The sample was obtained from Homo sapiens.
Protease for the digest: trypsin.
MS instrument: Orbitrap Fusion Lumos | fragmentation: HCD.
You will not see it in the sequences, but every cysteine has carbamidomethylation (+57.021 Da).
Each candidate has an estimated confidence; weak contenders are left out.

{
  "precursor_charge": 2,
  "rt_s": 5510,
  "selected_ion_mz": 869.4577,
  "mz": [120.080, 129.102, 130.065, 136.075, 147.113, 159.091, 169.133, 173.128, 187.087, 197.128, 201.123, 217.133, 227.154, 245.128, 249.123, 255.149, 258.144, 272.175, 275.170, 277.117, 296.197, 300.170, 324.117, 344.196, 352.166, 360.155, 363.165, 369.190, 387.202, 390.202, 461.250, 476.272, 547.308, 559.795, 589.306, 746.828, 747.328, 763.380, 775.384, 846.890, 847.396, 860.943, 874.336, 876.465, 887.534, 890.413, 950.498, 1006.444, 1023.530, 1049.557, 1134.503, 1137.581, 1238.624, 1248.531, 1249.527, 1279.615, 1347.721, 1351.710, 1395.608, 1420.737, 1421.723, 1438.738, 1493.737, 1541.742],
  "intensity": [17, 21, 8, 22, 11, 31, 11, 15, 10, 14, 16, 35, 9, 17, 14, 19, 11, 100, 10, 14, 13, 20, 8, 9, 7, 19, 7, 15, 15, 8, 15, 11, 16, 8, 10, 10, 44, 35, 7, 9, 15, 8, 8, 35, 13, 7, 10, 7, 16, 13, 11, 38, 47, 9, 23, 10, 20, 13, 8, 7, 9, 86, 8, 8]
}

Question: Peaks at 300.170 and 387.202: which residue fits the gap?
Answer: The observed gap, 87.032, agrees with the residue mass of serine (S), 87.032.

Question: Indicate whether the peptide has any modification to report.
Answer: No, none to report.

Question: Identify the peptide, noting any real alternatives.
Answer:
1. WISLTNFISEATVEK - 0.99

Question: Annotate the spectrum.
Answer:
147.113	y1
476.272	y4
547.308	y5
763.380	y7
876.465	y8
1023.530	y9
1137.581	y10
1238.624	y11
1351.710	y12
1438.738	y13
300.170	b2
387.202	b3
129.102	y1-H2O
258.144	y2-H2O
1420.737	y13-H2O
1421.723	y13-NH3
369.190	b3-H2O
272.175	a2
860.943	p-NH3^2+
173.128	int(IS-CO)
201.123	int(IS)
363.165	int(TNF)
120.080	immonium F
159.091	immonium W

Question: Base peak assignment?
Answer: What appears at m/z 272.175 is a2, namely the first 2 residues (WI), charge 1+, minus CO.

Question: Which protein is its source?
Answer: Protein AAR2 homolog (AAR2, Q9Y312), residues 133 to 147.

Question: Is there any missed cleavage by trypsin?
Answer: It has none.

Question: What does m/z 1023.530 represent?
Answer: m/z 1023.530 is assigned as y9, that is, the last 9 residues (FISEATVEK), charge 1+.